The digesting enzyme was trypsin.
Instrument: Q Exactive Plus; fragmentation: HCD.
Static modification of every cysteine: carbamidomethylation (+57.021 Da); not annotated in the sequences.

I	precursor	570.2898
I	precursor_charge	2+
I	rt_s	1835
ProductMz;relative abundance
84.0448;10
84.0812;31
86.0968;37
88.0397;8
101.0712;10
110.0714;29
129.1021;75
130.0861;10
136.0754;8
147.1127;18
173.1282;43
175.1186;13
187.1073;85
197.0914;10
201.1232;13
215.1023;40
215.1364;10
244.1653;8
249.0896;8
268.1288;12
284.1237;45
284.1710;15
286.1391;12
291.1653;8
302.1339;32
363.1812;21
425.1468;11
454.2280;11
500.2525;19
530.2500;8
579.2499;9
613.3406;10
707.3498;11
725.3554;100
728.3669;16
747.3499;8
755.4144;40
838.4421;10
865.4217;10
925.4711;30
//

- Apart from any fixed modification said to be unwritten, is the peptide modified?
  No, none to report.

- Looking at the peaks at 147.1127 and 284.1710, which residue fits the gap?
  It works out to 137.0583, which fits histidine (H) (residue mass 137.0589).

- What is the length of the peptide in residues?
  Number of residues: 10.

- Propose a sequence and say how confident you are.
  * DVSLPQSEHK, 0.99

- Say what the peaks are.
  84.0448 imm E-H2O
84.0812 imm K-NH3
86.0968 imm L/I
88.0397 a1
101.0712 imm Q
110.0714 imm H
129.1021 y1-H2O
130.0861 y1-NH3
147.1127 y1
173.1282 SL-CO internal
187.1073 a2
197.0914 b2-H2O
201.1232 SL internal
215.1023 b2
284.1237 b3-H2O
284.1710 y2
302.1339 b3
363.1812 y6(2+)
579.2499 PQSEH internal
707.3498 y6-H2O
725.3554 y6
838.4421 y7
925.4711 y8

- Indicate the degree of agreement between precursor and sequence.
  Referenced to the computed m/z of 570.2882, the error is +2.8 ppm.